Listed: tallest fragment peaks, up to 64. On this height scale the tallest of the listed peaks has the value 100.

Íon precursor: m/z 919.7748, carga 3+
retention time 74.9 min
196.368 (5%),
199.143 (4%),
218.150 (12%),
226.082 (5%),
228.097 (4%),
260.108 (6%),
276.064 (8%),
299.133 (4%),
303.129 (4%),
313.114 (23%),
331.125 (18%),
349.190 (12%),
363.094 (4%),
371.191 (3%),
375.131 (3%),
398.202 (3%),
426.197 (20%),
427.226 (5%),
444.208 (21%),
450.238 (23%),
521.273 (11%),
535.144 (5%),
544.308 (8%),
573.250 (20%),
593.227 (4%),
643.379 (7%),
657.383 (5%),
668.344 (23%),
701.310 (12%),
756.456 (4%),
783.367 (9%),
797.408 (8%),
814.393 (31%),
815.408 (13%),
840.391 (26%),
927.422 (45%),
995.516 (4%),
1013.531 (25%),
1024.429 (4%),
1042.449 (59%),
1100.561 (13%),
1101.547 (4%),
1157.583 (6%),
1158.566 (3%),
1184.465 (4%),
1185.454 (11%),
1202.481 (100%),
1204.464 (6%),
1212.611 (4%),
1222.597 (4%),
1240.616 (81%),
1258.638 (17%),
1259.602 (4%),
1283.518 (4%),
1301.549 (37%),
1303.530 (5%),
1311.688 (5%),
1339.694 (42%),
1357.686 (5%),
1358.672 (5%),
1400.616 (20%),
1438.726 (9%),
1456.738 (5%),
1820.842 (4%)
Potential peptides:
* (ac)-SNSLEQLKASGTVVVC(cam)DSGDFATMAK - 0.99
Monoisotopic mass: 2756.2997 Da | Precursor error: +1.0 ppm | Cleavages seen: 21 of 25 | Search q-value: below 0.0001 | From protein: Transaldolase (SMACR_05032, A0A8S9A325) | Measured neutral mass: 2756.303 Da | Stretches of unproven order: S1-S3, K8-A9, A25-K26
Matched peaks:
internal VV	199.143
y2	218.150
b2-H2O	226.082
internal VC(cam)	260.108
internal C(cam)D	276.064
a3	303.129
b3-H2O	313.114
b3	331.125
y3	349.190
internal C(cam)DS	363.094
internal LEQ	371.191
internal VC(cam)D	375.131
b4-H2O	426.197
b4	444.208
y4	450.238
y5	521.273
b5	573.250
y11-NH3++	593.227
y6	668.344
b6	701.310
y7	783.367
b7	814.393
y8	840.391
y9	927.422
b9-H2O	995.516
b9	1013.531
y10-H2O	1024.429
y10	1042.449
b10	1100.561
b11	1157.583
y11-H2O	1184.465
y11-NH3	1185.454
y11	1202.481
b12-H2O	1240.616
b12	1258.638
y12	1301.549
b13-H2O	1339.694
b13	1357.686
y13	1400.616

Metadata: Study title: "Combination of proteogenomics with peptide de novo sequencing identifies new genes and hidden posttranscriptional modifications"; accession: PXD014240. The sample was taken from Sordaria macrospora. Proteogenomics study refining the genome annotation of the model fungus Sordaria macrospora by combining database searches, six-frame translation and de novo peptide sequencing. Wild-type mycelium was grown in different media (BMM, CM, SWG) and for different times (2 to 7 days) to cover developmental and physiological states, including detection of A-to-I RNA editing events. Enzyme used for proteolysis: trypsin.